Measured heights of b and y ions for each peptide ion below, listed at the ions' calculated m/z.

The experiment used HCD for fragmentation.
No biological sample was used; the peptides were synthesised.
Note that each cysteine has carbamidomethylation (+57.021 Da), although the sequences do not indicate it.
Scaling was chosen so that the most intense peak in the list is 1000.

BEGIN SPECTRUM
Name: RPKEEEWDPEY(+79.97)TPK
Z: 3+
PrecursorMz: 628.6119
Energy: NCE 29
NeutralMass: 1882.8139
147.113 | 10 "y_1"; 244.166 | 60 "y_2"; 254.161 | 60 "b_2"; 345.213 | 10 "y_3"; 382.256 | 10 "b_3"; 385.196 | 60 "b_6^2+"; 407.673 | 760 "y_6^2+"; 465.186 | 100 "y_7^2+"; 478.235 | 180 "b_7^2+"; 511.299 | 20 "b_4";
535.749 | 1000 "b_8^2+"; 558.226 | 10 "y_8^2+"; 584.275 | 10 "b_9^2+"; 588.243 | 70 "y_4"; 640.341 | 40 "b_5"; 648.796 | 10 "b_10^2+"; 717.286 | 60 "y_5"; 769.384 | 150 "b_6"; 770.311 | 20 "b_11^2+"; 814.338 | 940 "y_6";
820.835 | 40 "b_12^2+"; 929.365 | 220 "y_7"; 955.463 | 60 "b_7"; 1070.490 | 360 "b_8"; 1115.444 | 40 "y_8"
END SPECTRUM

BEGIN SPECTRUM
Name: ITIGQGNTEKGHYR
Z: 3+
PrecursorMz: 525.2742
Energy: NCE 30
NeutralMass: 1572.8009
175.119 | 70 "y_1"; 215.139 | 300 "b_2"; 338.182 | 50 "y_2"; 445.728 | 10 "y_7^2+"; 475.241 | 30 "y_3"; 502.749 | 30 "y_8^2+"; 531.260 | 150 "y_9^2+"; 532.263 | 140 "y_4"; 595.289 | 110 "y_10^2+"; 623.800 | 1000 "y_11^2+";
660.358 | 90 "y_5"; 680.342 | 910 "y_12^2+"; 730.866 | 480 "y_13^2+"; 789.400 | 50 "y_6"; 890.448 | 40 "y_7"; 1004.491 | 20 "y_8"; 1061.512 | 110 "y_9"; 1246.592 | 40 "y_11"
END SPECTRUM

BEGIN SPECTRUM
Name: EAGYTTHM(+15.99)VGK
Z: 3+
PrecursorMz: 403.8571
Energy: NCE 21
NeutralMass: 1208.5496
147.113 | 10 "y_1"; 201.087 | 20 "b_2"; 204.134 | 30 "y_2"; 294.152 | 70 "y_5^2+"; 303.203 | 10 "y_3"; 344.676 | 180 "y_6^2+"; 395.200 | 1000 "y_7^2+"; 450.238 | 40 "y_4"; 476.731 | 120 "y_8^2+"; 505.242 | 640 "y_9^2+";
540.761 | 60 "y_10^2+"; 587.297 | 80 "y_5"; 688.345 | 40 "y_6"; 789.392 | 40 "y_7"
END SPECTRUM

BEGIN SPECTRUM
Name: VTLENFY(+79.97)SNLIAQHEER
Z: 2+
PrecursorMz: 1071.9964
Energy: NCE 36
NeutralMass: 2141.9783
175.119 | 340 "y_1"; 201.123 | 190 "b_2"; 304.162 | 290 "y_2"; 433.204 | 180 "y_3"; 443.250 | 40 "b_4"; 557.293 | 50 "b_5"; 570.263 | 350 "y_4"; 698.322 | 290 "y_5"; 769.359 | 1000 "y_6"; 882.443 | 460 "y_7";
995.527 | 190 "y_8"; 1109.570 | 260 "y_9"; 1196.602 | 450 "y_10"; 1439.631 | 170 "y_11"; 1586.700 | 50 "y_12"
END SPECTRUM

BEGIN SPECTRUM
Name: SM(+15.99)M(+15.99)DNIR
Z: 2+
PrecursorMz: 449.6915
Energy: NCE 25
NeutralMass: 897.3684
175.119 | 140 "y_1"; 235.075 | 320 "b_2"; 288.203 | 50 "y_2"; 332.658 | 70 "y_5^2+"; 382.110 | 40 "b_3"; 402.246 | 110 "y_3"; 406.175 | 400 "y_6^2+"; 497.137 | 20 "b_4"; 517.273 | 250 "y_4"; 611.180 | 20 "b_5";
664.308 | 1000 "y_5"; 724.264 | 20 "b_6"; 811.344 | 20 "y_6"
END SPECTRUM

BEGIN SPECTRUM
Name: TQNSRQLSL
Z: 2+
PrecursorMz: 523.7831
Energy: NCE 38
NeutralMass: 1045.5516
132.102 | 200 "y_1"; 219.134 | 310 "y_2"; 230.114 | 330 "b_2"; 294.148 | 20 "b_5^2+"; 358.178 | 150 "b_6^2+"; 458.236 | 50 "b_8^2+"; 587.290 | 150 "b_5"; 616.378 | 70 "y_5"; 703.410 | 230 "y_6"; 715.348 | 220 "b_6";
817.453 | 1000 "y_7"; 828.432 | 100 "b_7"; 915.464 | 40 "b_8"; 945.511 | 50 "y_8"
END SPECTRUM

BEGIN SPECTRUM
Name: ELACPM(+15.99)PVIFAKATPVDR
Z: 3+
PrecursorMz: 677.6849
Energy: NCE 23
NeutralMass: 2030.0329
175.119 | 20 "y_1"; 243.134 | 80 "b_2"; 314.171 | 40 "b_3"; 474.202 | 70 "b_4"; 486.267 | 20 "y_4"; 502.780 | 30 "y_9^2+"; 587.315 | 20 "y_5"; 657.382 | 130 "y_12^2+"; 730.900 | 30 "y_13^2+"; 779.427 | 1000 "y_14^2+";
786.447 | 40 "y_7"; 859.442 | 160 "y_15^2+"; 894.960 | 200 "y_16^2+"; 951.502 | 10 "y_17^2+"; 1313.758 | 20 "y_12"
END SPECTRUM

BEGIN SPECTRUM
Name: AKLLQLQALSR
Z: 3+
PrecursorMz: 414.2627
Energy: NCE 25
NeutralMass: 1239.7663
175.119 | 50 "y_1"; 188.121 | 20 "y_3^2+"; 200.139 | 80 "b_2"; 223.640 | 20 "y_4^2+"; 262.151 | 200 "y_2"; 277.687 | 100 "b_5^2+"; 287.669 | 30 "y_5^2+"; 313.223 | 50 "b_3"; 334.229 | 60 "b_6^2+"; 344.211 | 40 "y_6^2+";
375.235 | 330 "y_3"; 398.258 | 20 "b_7^2+"; 408.240 | 20 "y_7^2+"; 426.307 | 90 "b_4"; 446.272 | 1000 "y_4"; 554.366 | 260 "b_5"; 574.331 | 340 "y_5"; 585.372 | 20 "y_10^2+"; 667.450 | 100 "b_6"; 687.415 | 90 "y_6";
795.509 | 20 "b_7"; 815.473 | 20 "y_7"; 866.546 | 10 "b_8"
END SPECTRUM

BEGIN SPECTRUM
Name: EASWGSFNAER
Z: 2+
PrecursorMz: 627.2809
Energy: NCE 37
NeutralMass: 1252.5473
175.119 | 160 "y_1"; 201.087 | 120 "b_2"; 288.119 | 40 "b_3"; 304.162 | 30 "y_2"; 375.199 | 50 "y_3"; 489.242 | 80 "y_4"; 636.310 | 150 "y_5"; 723.342 | 240 "y_6"; 780.363 | 1000 "y_7"; 966.443 | 220 "y_8";
1053.475 | 170 "y_9"; 1124.512 | 10 "y_10"
END SPECTRUM

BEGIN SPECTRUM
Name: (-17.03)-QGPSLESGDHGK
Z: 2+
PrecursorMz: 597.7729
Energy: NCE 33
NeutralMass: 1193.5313
147.113 | 40 "y_1"; 204.134 | 200 "y_2"; 266.114 | 140 "b_3"; 341.193 | 400 "y_3"; 353.146 | 610 "b_4"; 421.704 | 50 "y_8^2+"; 456.220 | 70 "y_4"; 466.230 | 90 "b_5"; 513.242 | 250 "y_5"; 513.746 | 180 "y_10^2+";
595.272 | 50 "b_6"; 600.274 | 740 "y_6"; 682.304 | 10 "b_7"; 729.316 | 1000 "y_7"; 842.400 | 310 "y_8"; 929.432 | 130 "y_9"; 991.412 | 50 "b_10"; 1048.433 | 20 "b_11"
END SPECTRUM

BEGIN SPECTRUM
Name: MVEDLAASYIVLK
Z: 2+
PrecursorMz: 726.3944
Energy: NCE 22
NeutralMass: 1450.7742
147.113 | 110 "y_1"; 231.116 | 620 "b_2"; 260.197 | 130 "y_2"; 359.265 | 140 "y_3"; 360.159 | 210 "b_3"; 472.349 | 70 "y_4"; 475.186 | 290 "b_4"; 588.270 | 330 "b_5"; 611.340 | 120 "y_11^2+"; 635.413 | 130 "y_5";
659.307 | 290 "b_6"; 660.874 | 50 "y_12^2+"; 722.445 | 390 "y_6"; 730.344 | 140 "b_7"; 793.482 | 770 "y_7"; 817.376 | 50 "b_8"; 864.519 | 1000 "y_8"; 977.603 | 210 "y_9"; 980.439 | 20 "b_9"; 1092.630 | 350 "y_10";
1192.592 | 50 "b_11"; 1221.672 | 810 "y_11"; 1305.676 | 30 "b_12"; 1320.741 | 60 "y_12"
END SPECTRUM

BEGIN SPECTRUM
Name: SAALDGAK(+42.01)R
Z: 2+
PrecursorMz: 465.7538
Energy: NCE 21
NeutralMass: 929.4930
159.076 | 330 "b_2"; 175.119 | 40 "y_1"; 230.114 | 570 "b_3"; 343.198 | 190 "b_4"; 345.224 | 40 "y_2"; 351.201 | 70 "y_6^2+"; 386.719 | 280 "y_7^2+"; 416.262 | 50 "y_3"; 422.238 | 40 "y_8^2+"; 458.225 | 110 "b_5";
473.283 | 390 "y_4"; 515.246 | 10 "b_6"; 588.310 | 1000 "y_5"; 701.394 | 430 "y_6"; 756.389 | 10 "b_8"; 772.431 | 400 "y_7"
END SPECTRUM